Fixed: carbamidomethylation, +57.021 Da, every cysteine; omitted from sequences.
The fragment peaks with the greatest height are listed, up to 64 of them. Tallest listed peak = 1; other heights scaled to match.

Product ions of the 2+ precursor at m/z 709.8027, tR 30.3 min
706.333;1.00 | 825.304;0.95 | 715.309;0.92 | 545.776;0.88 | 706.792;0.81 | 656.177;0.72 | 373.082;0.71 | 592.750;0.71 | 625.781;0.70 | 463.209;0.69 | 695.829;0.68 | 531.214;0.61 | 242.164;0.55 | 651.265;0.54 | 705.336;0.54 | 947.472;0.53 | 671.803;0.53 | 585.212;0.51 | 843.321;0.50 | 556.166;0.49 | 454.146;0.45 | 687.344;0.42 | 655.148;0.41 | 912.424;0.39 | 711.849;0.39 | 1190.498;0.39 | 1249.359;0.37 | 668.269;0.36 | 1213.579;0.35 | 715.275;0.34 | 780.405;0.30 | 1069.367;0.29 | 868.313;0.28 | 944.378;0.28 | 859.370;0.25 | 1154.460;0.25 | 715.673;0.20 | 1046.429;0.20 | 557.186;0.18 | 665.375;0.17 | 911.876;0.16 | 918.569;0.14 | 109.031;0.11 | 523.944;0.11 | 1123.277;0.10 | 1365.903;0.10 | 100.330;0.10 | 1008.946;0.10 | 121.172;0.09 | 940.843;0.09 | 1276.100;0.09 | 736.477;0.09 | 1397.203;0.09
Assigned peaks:
mz,ion
463.21,y3+
705.34,y5+
947.47,y7+
1190.50,y8+
843.32,b6+
454.15,b3-H2O+
825.30,b6-H2O+
Peptide: EVY[Phospho]EIELCQR
P(correct): 99%
Modifications: phosphorylation on Y3 | Cleavages seen: 5 of 9 | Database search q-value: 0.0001 | Observed mass: 1417.591 Da | Residues the ladder does not order: E1-V2, E4-I5, C8-R10

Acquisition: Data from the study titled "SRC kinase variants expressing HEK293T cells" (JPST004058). Source organism: Homo sapiens. Recorded for this sample: strain: HEK293T; material: cell lysate; extract: TiO2 phosphopeptide enrichment. The proteins were cleaved with trypsin.